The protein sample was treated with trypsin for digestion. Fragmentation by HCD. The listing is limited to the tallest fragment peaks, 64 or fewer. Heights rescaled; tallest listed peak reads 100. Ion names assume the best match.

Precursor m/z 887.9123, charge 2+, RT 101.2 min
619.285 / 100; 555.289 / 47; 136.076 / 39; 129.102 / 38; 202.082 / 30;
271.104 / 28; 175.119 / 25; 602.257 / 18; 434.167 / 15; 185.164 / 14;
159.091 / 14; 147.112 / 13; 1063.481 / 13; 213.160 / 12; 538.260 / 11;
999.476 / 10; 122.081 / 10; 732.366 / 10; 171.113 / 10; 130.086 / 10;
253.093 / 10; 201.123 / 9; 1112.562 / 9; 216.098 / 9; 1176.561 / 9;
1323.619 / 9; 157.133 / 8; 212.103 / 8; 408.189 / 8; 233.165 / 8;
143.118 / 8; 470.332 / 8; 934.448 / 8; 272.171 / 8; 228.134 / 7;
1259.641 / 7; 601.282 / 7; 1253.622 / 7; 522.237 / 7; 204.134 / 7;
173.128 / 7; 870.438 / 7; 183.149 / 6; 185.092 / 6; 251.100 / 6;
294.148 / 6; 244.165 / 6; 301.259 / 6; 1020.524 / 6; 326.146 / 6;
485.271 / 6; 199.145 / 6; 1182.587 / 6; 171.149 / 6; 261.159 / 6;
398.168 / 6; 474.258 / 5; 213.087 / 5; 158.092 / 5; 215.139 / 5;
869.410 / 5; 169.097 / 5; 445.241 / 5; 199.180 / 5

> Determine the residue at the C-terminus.
K, that is, lysine.

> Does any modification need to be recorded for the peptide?
Yes - oxidation on W8 and oxidation on M13.

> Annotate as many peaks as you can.
147.11 → y1 +K
294.15 → y2 +M[Oxidation]
408.19 → y3 +N
522.24 → y4 +N
619.29 → y5 +P
732.37 → y6 +I
934.45 → y7 +W[Oxidation]
1063.48 → y8 +E
1176.56 → y9 +I
1323.62 → y10 +F
202.08 → b2 +NS
129.10 → y1-H2O
130.09 → y1-NH3
555.29 → y5-CH4SO
602.26 → y5-NH3
1259.64 → y10-CH4SO
271.10 → b3-H2O
434.17 → b4-H2O
212.10 → internal-PN
233.17 → internal-FI-CO
251.10 → internal-SY
261.16 → internal-FI
326.15 → internal-PNN
398.17 → internal-SYF
136.08 → imm(Y)
159.09 → imm(W)

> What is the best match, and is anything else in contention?
NSSYFIEW[Oxidation]IPNNM[Oxidation]K 90%

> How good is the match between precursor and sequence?
theoretical_mz=887.9089; error=+3.8 ppm.

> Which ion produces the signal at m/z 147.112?
At m/z 147.112: y1, corresponding to the last residue (K), charge 1+.

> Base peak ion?
Ion: y5. m/z: 619.285. Corresponds to the last 5 residues (PNNMK), charge 1+.